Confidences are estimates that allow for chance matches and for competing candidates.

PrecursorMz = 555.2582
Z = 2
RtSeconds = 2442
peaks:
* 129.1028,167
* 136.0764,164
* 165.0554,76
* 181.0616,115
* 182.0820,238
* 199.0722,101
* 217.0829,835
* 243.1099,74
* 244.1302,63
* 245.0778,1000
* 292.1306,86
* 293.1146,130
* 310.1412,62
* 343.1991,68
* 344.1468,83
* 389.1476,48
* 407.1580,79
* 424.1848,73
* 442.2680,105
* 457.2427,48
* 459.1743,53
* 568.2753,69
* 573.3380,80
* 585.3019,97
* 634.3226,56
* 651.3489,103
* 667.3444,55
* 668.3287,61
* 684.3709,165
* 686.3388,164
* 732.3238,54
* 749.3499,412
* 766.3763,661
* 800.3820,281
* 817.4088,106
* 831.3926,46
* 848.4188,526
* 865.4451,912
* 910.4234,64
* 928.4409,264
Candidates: {"DEVDKVNQY": "secure, 99%"}
Modified residues: none; Monoisotopic mass: 1108.5037 Da; Error: -1.6 ppm; Matched intensity: 85%; Bonds covered: 6 of 8; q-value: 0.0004; Protein: Phosphatidylinositide phosphatase SAC2 (INPP5F, Q9Y2H2); Location: 656-664; Organism: Homo sapiens; Measured neutral mass: 1108.502 Da; Order not fixed by the main ion series: D1-E2, K5-V6
Interpreted peaks: 182.0820 is y1; 310.1412 is y2; 424.1848 is y3; 651.3489 is y5; 766.3763 is y6; 865.4451 is y7; 245.0778 is b2; 344.1468 is b3; 459.1743 is b4; 686.3388 is b6; 800.3820 is b7; 928.4409 is b8; 292.1306 is y2-18; 293.1146 is y2-17; 407.1580 is y3-17; 634.3226 is y5-17; 749.3499 is y6-17; 848.4188 is y7-17; 668.3287 is b6-18; 910.4234 is b8-18; 217.0829 is a2; 243.1099 is internal NQ; 244.1302 is internal DK; 343.1991 is internal VDK; 442.2680 is internal VDKV; 457.2427 is internal DKVN; 136.0764 is imm Y

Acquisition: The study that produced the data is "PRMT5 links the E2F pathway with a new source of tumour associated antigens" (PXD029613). Sample from Homo sapiens. Conditions of this sample: strain: HCT116; material: colon cancer cells. No protease was used to prepare these peptides. Acquisition instrument: Orbitrap Fusion Lumos.